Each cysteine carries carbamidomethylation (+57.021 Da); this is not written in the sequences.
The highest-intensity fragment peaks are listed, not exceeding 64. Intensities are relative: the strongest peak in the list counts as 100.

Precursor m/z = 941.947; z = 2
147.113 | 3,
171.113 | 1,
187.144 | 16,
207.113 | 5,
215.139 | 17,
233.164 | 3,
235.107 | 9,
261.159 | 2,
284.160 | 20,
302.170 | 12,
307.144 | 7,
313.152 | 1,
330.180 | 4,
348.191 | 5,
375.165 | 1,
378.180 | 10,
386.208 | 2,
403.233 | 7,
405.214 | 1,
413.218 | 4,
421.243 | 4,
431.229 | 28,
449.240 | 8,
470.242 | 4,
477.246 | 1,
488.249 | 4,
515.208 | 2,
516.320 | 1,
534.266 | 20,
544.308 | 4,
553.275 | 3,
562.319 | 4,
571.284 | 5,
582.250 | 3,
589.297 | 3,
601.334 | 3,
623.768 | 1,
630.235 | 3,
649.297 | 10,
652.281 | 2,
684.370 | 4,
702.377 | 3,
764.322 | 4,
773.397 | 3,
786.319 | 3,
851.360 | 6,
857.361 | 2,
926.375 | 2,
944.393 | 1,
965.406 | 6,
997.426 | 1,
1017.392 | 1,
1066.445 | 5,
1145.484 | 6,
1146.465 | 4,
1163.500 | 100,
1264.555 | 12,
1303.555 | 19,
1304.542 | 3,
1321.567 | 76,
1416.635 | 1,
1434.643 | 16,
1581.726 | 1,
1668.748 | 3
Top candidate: TLSFIGTPTNSDDGVACK
Confidence in the match: firm
Calculated mass: 1881.8778 Da; Bonds covered: 16 of 17; Protein match: Gamma interferon inducible lysosomal thiol reductase (SMACR_07058, A0A8S8ZDU8); Position in protein: 203-220; Organism: Sordaria macrospora
Annotated peaks: 1163.500 y11, 1321.567 y13, 431.229 b4-H2O, 284.160 b3-H2O, 534.266 y5, 1303.555 y13-H2O, 215.139 b2, 1434.643 y14, 187.144 a2, 1264.555 y12, 302.170 b3, 378.180 y3, 649.297 y6, 235.107 internal SF, 449.240 b4, 307.144 y2, 851.360 y8, 1145.484 y11-H2O, 965.406 y9, 348.191 internal LSF, 207.113 internal SF-CO, 1066.445 y10, 544.308 b5-H2O, 421.243 a4, 562.319 b5, 764.322 y7, 330.180 internal LSF-H2O, 1146.465 y11-NH3, 601.334 b6-H2O, 582.250 y11^2, 1304.542 y13-NH3, 1668.748 y16, 233.164 internal FI-CO, 630.235 internal PTNSDD, 147.113 y1, 702.377 b7-H2O, 261.159 internal FI, 515.208 internal PTNSD, 652.281 y13-H2O^2, 405.214 internal SFIG, 1416.635 y14-H2O, 313.152 internal PTN, 1581.726 y15, 477.246 y4, 171.113 internal IG, 623.768 y12-H2O^2

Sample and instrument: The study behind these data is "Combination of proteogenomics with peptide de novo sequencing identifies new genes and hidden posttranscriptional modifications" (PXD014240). Sample: Sordaria macrospora. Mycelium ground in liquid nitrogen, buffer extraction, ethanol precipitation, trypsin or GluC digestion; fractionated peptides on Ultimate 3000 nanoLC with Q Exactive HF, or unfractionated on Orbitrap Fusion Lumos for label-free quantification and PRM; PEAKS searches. Sample details: strain: R19027 (wild type); genotype: wild type; genome: PRJNA391581; material: mycelium; time: 7 days; medium: BMM liquid medium; method: trypsin digestion, pH 8. Proteolysis was carried out with trypsin.